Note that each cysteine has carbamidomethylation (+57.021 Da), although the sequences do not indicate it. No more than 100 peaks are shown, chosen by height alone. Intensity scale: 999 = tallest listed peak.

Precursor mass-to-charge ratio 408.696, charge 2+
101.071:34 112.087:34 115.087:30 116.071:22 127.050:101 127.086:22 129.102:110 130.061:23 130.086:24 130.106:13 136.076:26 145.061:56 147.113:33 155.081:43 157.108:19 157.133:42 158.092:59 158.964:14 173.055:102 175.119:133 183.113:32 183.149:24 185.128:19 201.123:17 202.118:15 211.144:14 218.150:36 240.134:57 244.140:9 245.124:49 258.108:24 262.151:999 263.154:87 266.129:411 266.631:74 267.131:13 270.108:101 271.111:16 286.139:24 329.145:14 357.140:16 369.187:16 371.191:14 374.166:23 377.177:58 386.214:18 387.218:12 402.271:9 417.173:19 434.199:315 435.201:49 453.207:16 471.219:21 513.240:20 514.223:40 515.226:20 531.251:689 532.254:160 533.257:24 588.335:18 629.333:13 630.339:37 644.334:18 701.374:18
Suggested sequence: GDLPGDSR
Reliability: 0.99
Intensity explained: 80%
Cleavages seen: 6 of 7
Precursor neutral mass: 815.377 Da
Order not shown by the fragments: G1-D2
Peaks accounted for:
262.151,y_2
531.251,y_5
266.129,y_5++
434.199,y_4
532.254,y_5 M+1
175.119,y_1
173.055,b_2
270.108,int. PGD
263.154,y_2 M+1
266.631,y_5++ M+1
158.092,y_1-NH3
377.177,y_3
145.061,a_2
435.201,y_4 M+1
245.124,y_2-NH3
155.081,int. PG
514.223,y_5-NH3
112.087,Imm-R-NH3
286.139,b_3
183.149,int. LP-CO
533.257,y_5 M+2
127.086,int. PG-CO
515.226,y_5-NH3 M+1
513.240,y_5-H2O
417.173,y_4-NH3
157.108,y_1-H2O
644.334,y_6
357.140,int. PGDS
271.111,int. PGD M+1
211.144,int. LP
267.131,y_5++ M+2
244.140,y_2-H2O

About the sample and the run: The sample was taken from Rattus norvegicus. The sample: method: nanoLC-MS/MS, data-dependent acquisition, label-free. Peptides were produced with trypsin as the protease.